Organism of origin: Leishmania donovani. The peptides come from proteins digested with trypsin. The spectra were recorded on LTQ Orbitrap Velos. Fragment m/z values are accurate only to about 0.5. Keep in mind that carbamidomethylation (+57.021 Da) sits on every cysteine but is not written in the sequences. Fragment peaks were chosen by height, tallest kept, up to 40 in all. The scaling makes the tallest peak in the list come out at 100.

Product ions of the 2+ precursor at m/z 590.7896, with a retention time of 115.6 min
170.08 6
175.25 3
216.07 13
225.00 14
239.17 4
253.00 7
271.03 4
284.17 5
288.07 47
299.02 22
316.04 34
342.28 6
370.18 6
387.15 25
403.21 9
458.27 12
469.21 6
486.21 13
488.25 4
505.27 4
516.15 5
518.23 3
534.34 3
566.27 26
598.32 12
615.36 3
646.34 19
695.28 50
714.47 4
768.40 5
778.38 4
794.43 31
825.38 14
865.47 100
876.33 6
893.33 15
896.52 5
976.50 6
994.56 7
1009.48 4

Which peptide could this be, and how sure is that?
WEAVEYDLR, probability 99%

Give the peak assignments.
y7	865.47
y5	695.28
a2	288.07
b2	316.04
y6	794.43
y4	566.27
b3	387.15
b7	893.33
b4	486.21
a4	458.27
y3	403.21
y8	994.56
y8-H2O	976.50
b7-NH3	876.33
b4-NH3	469.21
b6	778.38
b5	615.36
y1	175.25

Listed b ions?
b2, b3, b4, b5, b6 and b7.